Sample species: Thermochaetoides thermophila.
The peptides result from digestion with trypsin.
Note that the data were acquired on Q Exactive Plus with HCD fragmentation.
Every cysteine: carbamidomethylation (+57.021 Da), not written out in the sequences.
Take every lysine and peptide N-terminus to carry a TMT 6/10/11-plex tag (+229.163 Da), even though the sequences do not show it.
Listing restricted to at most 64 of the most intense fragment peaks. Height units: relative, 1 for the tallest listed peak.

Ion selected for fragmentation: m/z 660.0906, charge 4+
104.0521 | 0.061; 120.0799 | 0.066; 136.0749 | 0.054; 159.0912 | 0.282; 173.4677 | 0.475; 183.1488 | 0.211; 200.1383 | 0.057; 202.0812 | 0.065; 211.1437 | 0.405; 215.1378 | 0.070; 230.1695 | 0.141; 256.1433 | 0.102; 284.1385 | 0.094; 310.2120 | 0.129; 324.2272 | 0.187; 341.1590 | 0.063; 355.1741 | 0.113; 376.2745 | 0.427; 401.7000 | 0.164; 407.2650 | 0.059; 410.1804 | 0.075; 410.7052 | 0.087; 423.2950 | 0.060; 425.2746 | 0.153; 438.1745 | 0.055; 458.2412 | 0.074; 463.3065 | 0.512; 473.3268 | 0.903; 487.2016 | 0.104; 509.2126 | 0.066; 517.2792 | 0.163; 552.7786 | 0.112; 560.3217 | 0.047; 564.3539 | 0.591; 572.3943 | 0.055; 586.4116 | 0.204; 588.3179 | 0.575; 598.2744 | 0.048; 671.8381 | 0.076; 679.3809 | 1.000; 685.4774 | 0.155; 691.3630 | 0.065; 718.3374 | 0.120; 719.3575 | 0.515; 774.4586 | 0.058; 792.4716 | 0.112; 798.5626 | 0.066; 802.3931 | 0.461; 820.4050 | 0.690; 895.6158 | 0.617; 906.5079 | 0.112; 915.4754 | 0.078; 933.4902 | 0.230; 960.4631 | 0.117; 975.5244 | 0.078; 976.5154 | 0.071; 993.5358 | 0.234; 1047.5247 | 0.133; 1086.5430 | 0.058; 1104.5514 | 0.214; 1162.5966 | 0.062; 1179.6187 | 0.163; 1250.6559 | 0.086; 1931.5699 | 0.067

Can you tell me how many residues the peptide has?
Its length is 20 residues.

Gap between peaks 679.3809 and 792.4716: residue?
The two peaks differ by 113.0907; this matches leucine or isoleucine (L/I), residue mass 113.0841.

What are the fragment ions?
376.2745 = y_1 +K, 463.3065 = y_2 +S, 564.3539 = y_3 +T, 679.3809 = y_4 +D, 792.4716 = y_5 +I, 906.5079 = y_6 +N, 993.5358 = y_7 +S, 1179.6187 = y_8 +W, 1250.6559 = y_9 +A, 517.2792 = b_3 +GET, 588.3179 = b_4 +A, 719.3575 = b_5 +M, 820.4050 = b_6 +T, 933.4902 = b_7 +I, 1047.5247 = b_8 +N, 1104.5514 = b_9 +G, 774.4586 = y_5-H2O, 975.5244 = y_7-H2O, 976.5154 = y_7-NH3, 1162.5966 = y_8-NH3, 802.3931 = b_6-H2O, 915.4754 = b_7-H2O, 1086.5430 = b_9-H2O, 560.3217 = a_4, 691.3630 = a_5, 202.0812 = internal SN, 215.1378 = internal TI, 256.1433 = internal PW-CO, 284.1385 = internal PW, 341.1590 = internal GPW, 355.1741 = internal PWA, 104.0521 = imm(M), 159.0912 = imm(W), 230.1695 = tag ion

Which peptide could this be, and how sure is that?
GETAMTINGPWAWSNIDTSK 99%